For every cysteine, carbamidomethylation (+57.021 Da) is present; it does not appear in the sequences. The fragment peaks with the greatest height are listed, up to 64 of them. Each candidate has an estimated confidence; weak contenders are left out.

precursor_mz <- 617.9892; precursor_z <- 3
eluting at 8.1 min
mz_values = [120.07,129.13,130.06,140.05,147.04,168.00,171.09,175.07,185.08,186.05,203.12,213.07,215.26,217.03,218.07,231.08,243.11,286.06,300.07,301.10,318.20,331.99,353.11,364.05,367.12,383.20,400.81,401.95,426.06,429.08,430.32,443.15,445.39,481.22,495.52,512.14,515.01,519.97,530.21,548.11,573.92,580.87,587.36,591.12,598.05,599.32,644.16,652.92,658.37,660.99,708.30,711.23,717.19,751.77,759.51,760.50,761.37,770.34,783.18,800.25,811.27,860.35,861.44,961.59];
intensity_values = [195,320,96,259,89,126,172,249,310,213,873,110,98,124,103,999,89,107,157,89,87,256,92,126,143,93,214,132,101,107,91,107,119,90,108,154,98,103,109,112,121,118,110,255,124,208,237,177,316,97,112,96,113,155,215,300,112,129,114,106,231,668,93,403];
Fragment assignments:
175.07	y1 +R
658.37	y5
759.51	y6 +T
860.35	y7 +T
961.59	y8 +T
481.22	y8++
652.92	y11++ +TEI
231.08	b2 +TE
331.99	b3 +T
548.11	b5 +SE
598.05	b11++
213.07	b2-H2O
530.21	b5-H2O
203.12	a2
861.44	y7 13C
Match: TETSETEITTTEIIKR - almost certain, 99%
Mods: none
Formula: C77H134N20O32
Calculated monoisotopic mass: 1850.9473 Da
Intensity explained: 41%
Precursor neutral mass: 1850.946 Da

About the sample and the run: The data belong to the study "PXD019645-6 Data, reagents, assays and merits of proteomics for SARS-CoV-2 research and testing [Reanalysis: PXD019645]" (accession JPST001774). The peptides result from digestion with trypsin. Acquired on Orbitrap Fusion Lumos. Fragments were measured at unit resolution, so match them within 0.5 m/z.